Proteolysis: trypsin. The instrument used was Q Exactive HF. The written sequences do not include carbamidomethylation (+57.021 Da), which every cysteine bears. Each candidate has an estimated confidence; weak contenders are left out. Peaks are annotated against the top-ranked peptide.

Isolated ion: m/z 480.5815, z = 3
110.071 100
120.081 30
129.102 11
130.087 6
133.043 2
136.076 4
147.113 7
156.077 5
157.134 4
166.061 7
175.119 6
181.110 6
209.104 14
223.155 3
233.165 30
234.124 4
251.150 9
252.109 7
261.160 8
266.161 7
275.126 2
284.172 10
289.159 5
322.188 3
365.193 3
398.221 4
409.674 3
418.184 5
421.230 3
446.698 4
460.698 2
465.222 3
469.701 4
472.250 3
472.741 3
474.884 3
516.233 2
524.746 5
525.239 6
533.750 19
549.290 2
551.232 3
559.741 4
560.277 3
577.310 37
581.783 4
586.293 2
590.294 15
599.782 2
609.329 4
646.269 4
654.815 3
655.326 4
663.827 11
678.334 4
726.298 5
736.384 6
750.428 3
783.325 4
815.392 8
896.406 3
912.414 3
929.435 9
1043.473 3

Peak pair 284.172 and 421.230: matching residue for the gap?
Between the peaks lies a gap of 137.058, matching histidine (H), for which the residue mass is 137.059.

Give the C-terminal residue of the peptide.
Lysine, i.e. K.

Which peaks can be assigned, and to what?
y1 at 147.113 | y2 at 284.172 | y3 at 421.230 | y4 at 549.290 | y5 at 678.334 | y6 at 815.392 | y7 at 929.435 | y7++ at 465.222 | y8++ at 533.750 | y9++ at 590.294 | y10++ at 663.827 | b2 at 261.160 | y1-H2O at 129.102 | y1-NH3 at 130.087 | y2-H2O at 266.161 | y7-NH3 at 912.414 | y8-H2O++ at 524.746 | y8-NH3++ at 525.239 | y9-NH3++ at 581.783 | y10-H2O++ at 654.815 | a2 at 233.165 | int(IH-CO) at 223.155 | int(IH) at 251.150 | int(HN) at 252.109 | int(HH) at 275.126 | int(IHN) at 365.193 | int(FIH) at 398.221 | H immonium at 110.071 | F immonium at 120.081

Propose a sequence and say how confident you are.
- LFIHNHEQHHK (0.99)

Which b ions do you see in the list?
b2.